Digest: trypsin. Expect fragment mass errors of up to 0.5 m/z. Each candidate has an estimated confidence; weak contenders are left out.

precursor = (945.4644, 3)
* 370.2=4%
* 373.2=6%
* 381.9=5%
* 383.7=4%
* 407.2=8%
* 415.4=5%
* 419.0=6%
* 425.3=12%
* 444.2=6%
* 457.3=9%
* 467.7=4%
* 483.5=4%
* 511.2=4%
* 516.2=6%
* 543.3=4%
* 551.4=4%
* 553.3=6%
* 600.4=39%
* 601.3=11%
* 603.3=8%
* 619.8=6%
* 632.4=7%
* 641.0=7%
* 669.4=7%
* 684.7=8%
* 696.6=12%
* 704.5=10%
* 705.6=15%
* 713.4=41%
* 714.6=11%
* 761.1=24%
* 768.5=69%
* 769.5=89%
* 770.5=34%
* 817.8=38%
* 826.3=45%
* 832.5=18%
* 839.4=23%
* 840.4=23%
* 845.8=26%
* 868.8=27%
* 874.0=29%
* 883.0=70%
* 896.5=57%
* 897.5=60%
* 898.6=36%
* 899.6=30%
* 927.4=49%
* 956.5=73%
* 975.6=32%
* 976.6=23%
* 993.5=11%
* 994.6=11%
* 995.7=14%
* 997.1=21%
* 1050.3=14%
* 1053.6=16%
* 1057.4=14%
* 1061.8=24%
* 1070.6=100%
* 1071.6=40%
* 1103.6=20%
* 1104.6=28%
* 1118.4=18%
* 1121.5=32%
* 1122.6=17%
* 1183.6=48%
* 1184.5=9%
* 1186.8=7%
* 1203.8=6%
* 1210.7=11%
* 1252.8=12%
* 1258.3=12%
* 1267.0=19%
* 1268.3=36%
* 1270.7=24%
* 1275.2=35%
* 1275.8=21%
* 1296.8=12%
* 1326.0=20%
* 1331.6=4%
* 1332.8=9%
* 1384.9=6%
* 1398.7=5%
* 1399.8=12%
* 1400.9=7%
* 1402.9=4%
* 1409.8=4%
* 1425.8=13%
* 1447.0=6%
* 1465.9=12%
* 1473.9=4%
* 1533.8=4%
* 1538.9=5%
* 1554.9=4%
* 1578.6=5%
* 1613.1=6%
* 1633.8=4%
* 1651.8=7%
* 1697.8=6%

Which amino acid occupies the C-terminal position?
Residue: arginine (R).

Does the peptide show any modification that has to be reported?
Yes - a heavy SILAC label on K7, a heavy SILAC label on R8 and a heavy SILAC label on R24.

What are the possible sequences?
GLEYEEK(+8)R(+10)QEEELLNGGEIGQETR(+10), probability 0.99

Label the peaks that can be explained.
{"543.3": "y4", "600.4": "y5", "713.4": "y6", "956.5": "y9", "1070.6": "y10", "1183.6": "y11", "1296.8": "y12", "1425.8": "y13", "1554.9": "y14", "1186.8": "y20^2", "1268.3": "y21^2", "845.8": "y21^3", "1332.8": "y22^2", "1409.8": "b11", "1651.8": "b13", "826.3": "b13^2", "883.0": "b14^2", "997.1": "b17^2", "1061.8": "b18^2", "1118.4": "b19^2", "1210.7": "b21^2", "1275.2": "b22^2", "1326.0": "b23^2", "704.5": "y13-H2O^2", "839.4": "b7-H2O", "761.1": "b12-H2O^2", "1633.8": "b13-H2O", "874.0": "b14-H2O^2", "705.6": "b11^2 or y18^3", "601.3": "y5 isotope", "1071.6": "y10 isotope", "1184.5": "y11 isotope"}

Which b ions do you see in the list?
b11, b13, b14, b17, b18, b19, b21, b22 and b23.

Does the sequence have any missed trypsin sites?
No site was missed.

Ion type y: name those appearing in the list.
y4, y5, y6, y9, y10, y11, y12, y13, y14, y20, y21 and y22.

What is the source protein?
Aspartyl/glutamyl-tRNA(Asn/Gln) amidotransferase subunit B (gatB, A6QIC7), residues 223 to 246.